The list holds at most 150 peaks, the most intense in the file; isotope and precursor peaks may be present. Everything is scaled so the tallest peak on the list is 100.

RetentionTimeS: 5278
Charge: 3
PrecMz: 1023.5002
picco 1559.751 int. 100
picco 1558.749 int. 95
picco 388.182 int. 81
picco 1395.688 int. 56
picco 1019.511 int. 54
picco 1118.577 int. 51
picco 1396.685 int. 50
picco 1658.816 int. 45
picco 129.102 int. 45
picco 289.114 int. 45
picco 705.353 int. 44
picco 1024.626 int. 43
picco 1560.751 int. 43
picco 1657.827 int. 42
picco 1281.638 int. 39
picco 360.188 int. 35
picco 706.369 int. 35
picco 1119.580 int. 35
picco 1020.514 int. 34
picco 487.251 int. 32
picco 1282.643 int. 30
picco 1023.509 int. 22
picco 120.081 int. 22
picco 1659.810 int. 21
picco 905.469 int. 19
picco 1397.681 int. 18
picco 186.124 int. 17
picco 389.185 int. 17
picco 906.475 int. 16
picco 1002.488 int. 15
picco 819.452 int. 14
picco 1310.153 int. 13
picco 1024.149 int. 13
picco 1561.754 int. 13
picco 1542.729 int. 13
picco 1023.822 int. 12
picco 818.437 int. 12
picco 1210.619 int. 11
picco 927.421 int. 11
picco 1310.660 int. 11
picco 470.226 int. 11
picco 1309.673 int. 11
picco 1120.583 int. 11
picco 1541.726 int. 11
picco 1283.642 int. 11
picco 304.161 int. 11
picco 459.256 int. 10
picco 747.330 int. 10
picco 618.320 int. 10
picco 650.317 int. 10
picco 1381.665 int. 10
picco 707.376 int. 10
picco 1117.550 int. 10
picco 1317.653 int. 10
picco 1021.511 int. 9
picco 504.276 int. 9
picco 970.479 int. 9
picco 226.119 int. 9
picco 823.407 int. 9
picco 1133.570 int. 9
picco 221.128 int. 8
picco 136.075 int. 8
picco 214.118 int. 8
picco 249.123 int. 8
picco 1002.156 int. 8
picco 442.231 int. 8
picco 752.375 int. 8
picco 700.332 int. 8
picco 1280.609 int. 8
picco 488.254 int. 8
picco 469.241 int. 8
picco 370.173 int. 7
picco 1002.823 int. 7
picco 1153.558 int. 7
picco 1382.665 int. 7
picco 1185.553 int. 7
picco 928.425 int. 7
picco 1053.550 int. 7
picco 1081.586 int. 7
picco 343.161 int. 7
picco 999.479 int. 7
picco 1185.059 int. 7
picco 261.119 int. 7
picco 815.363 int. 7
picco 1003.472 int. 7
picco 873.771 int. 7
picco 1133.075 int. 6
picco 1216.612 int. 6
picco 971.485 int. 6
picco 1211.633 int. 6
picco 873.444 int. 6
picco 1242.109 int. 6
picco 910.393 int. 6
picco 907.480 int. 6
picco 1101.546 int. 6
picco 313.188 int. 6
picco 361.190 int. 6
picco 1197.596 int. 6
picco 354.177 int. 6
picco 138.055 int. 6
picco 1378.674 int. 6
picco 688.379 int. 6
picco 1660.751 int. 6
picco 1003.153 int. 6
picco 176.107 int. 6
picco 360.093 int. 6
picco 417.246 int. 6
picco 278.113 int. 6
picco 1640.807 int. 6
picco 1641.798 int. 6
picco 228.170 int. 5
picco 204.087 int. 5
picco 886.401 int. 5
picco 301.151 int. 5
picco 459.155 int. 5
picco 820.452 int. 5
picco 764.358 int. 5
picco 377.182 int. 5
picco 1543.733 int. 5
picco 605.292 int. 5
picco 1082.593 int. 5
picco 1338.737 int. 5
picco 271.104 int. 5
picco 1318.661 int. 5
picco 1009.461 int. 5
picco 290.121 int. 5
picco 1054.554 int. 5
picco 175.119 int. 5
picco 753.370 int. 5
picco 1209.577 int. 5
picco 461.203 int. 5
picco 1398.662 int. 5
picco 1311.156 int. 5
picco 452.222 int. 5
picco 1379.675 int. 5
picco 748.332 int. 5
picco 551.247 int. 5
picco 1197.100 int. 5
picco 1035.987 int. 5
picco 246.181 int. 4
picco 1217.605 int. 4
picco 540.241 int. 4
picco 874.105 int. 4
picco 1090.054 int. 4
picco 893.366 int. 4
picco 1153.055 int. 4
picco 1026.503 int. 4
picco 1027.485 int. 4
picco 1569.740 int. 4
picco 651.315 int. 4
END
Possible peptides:
#1 FTDSPQQSYTAEFEVKEYVLPSFEVK, probable
Molecular formula: C142H206N30O46 | Calculated mass: 3067.4702 Da | Precursor mass error: +2.8 ppm | Intensity explained: 12% | Organism: Dicentrarchus labrax | Measured neutral mass: 3067.479 Da | Residues the ladder does not order: F1-T2, D3-S4, P5-Q6, S8-V15, Y18-V19, P21-E24, V25-K26
Fragment annotation:
120.081 → imm F
129.102 → y1-H2O+
136.075 → imm Y
221.128 → a2+
228.170 → y2-H2O+
246.181 → y2+
249.123 → b2+
504.276 → y4-H2O+
688.379 → y6-H2O+
706.369 → y6+
707.376 → y6+ isotope
819.452 → y7+
820.452 → y7+ isotope
1081.586 → y9+
1082.593 → y9+ isotope
1133.075 → y19++
1133.570 → y19++ isotope
1197.100 → y20++
1197.596 → y20++ isotope
1210.619 → y10+
1309.673 → y22++
1338.737 → y11+

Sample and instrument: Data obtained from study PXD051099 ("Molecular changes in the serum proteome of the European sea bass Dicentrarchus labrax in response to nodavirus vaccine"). Sample origin: Dicentrarchus labrax. The proteins underwent trypsin digestion. Recorded on Orbitrap Exploris 480.